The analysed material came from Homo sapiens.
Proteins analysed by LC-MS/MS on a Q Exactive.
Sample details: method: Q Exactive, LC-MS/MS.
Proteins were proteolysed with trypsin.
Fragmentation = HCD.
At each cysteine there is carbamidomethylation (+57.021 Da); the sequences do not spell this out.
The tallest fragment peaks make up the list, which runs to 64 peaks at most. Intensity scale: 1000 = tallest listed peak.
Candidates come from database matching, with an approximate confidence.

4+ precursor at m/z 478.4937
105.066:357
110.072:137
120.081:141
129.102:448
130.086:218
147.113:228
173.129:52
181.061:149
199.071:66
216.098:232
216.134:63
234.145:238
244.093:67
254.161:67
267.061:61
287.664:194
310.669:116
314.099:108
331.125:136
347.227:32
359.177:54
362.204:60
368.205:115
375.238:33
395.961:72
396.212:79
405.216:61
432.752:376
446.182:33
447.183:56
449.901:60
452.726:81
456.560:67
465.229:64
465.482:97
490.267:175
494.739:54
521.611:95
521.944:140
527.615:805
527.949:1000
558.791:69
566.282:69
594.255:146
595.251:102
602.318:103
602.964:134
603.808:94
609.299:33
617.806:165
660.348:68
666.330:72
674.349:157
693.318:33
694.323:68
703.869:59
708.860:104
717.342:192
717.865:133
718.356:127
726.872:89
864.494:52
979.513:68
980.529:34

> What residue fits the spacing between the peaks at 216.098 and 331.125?
Subtraction gives 115.027, which matches the residue mass of aspartate (D) (115.027).

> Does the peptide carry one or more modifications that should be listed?
Yes, the peptide bears deamidation on N9.

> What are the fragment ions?
147.11 y_1 +K; 234.15 y_2 +S; 347.23 y_3 +L; 375.24 y_6++ +RFV; 864.49 y_7 +D; 432.75 y_7++; 979.51 y_8 +N(+0.98); 490.27 y_8++; 558.79 y_9++ +H; 405.22 y_10+++ +P; 527.62 y_13+++ +PRN; 395.96 y_13++++; 216.10 b_2 +SQ; 331.13 b_3 +D; 129.10 y_1-H2O; 130.09 y_1-NH3; 216.13 y_2-H2O; 199.07 b_2-NH3; 314.10 b_3-NH3; 368.21 internal PRN; 602.32 internal PRNPH; 717.34 internal PRNPHN(+0.98); 110.07 immonium H; 120.08 immonium F; 396.21 y_13++++ isotope; 527.95 y_13+++ isotope

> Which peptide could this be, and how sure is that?
SQDPRNPHN(+0.98)DRFVLSK
Confidence in the match: firm